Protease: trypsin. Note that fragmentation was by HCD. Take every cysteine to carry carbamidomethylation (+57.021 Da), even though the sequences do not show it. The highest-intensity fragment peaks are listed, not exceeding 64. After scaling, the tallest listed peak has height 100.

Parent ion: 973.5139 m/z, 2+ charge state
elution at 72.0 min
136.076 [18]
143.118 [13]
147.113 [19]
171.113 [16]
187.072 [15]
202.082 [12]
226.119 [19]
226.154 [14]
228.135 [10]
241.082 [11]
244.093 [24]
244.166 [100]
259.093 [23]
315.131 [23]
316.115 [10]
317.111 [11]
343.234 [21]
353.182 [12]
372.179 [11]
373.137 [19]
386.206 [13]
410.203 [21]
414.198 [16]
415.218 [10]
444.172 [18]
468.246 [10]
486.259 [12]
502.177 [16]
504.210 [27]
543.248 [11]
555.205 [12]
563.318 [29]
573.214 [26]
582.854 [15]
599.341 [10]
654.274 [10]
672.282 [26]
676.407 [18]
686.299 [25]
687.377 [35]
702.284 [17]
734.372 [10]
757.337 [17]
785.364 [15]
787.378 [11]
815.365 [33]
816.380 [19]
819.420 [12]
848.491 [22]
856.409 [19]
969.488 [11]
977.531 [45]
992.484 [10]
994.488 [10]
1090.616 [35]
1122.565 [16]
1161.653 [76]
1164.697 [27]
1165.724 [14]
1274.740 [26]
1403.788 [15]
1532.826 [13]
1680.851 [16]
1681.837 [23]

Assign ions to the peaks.
147.113 is y1 | 244.166 is y2 | 343.234 is y3 | 563.318 is y5 | 676.407 is y6 | 848.491 is y8 | 977.531 is y9 | 1090.616 is y10 | 1161.653 is y11 | 1274.740 is y12 | 1403.788 is y13 | 1532.826 is y14 | 171.113 is b2 | 228.135 is b3 | 414.198 is b5 | 543.248 is b6 | 672.282 is b7 | 785.364 is b8 | 856.409 is b9 | 969.488 is b10 | 226.154 is y2-H2O | 654.274 is b7-H2O | 143.118 is a2 | 386.206 is a5 | 187.072 is GE internal | 241.082 is EE-H2O internal | 244.093 is GGE internal | 259.093 is EE internal | 315.131 is AGGE internal | 316.115 is GEE internal | 372.179 is EEI internal | 373.137 is GGEE internal | 415.218 is AIET internal | 136.076 is Imm-Y

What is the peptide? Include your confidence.
VAGGEEEIAIETAIGYVPK 99%

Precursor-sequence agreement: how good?
Calculated m/z 973.5095 implies an error of +4.5 ppm.

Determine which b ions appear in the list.
b2, b3, b5, b6, b7, b8, b9 and b10.

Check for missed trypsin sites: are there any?
Missed cleavages: none.

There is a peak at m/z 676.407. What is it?
mz=676.407; ion=y6; description=the last 6 residues (IGYVPK), charge 1+